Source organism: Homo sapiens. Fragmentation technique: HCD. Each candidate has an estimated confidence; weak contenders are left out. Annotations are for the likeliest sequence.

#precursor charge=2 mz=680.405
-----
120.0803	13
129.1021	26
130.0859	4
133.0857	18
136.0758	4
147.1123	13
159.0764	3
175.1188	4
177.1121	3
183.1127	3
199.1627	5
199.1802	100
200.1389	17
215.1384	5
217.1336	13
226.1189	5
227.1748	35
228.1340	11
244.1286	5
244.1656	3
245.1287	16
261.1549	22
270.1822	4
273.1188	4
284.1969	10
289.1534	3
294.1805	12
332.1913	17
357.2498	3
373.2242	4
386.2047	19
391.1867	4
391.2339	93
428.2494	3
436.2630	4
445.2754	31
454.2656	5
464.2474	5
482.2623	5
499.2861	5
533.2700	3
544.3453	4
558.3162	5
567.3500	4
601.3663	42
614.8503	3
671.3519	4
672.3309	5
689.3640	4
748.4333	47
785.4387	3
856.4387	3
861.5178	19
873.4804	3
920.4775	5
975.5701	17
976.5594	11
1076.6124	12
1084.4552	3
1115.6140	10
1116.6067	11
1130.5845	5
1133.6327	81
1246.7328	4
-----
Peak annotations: {"199.1802": "a2", "1133.6327": "y11", "748.4333": "y7", "601.3663": "y6", "227.1748": "b2", "445.2754": "y4", "129.1021": "y1-H2O", "261.1549": "y2", "386.2047": "int(IGTN)", "861.5178": "y8", "200.1389": "int(NL-CO)", "332.1913": "y3", "975.5701": "y9", "147.1123": "y1", "120.0803": "imm. F", "1076.6124": "y10", "1116.6067": "y11-NH3", "228.1340": "int(NL)", "1115.6140": "y11-H2O", "284.1969": "b3", "558.3162": "y11-H2O^2", "499.2861": "b5", "244.1286": "y2-NH3", "482.2623": "b5-NH3", "270.1822": "int(GVL)", "130.0859": "y1-NH3", "544.3453": "y5", "273.1188": "int(GTN)", "159.0764": "int(GT)", "614.8503": "y12-H2O^2", "428.2494": "y4-NH3"}
Candidates:
- LIGTNLFGVLANK (confidence 99%)
PTMs: none
Chemical formula: C63H106N16O17
Calculated mass: 1358.7922 Da
Intensity explained: 69%
Bond coverage: 11 of 12
Measured neutral mass: 1358.795 Da
Residues the ladder does not order: none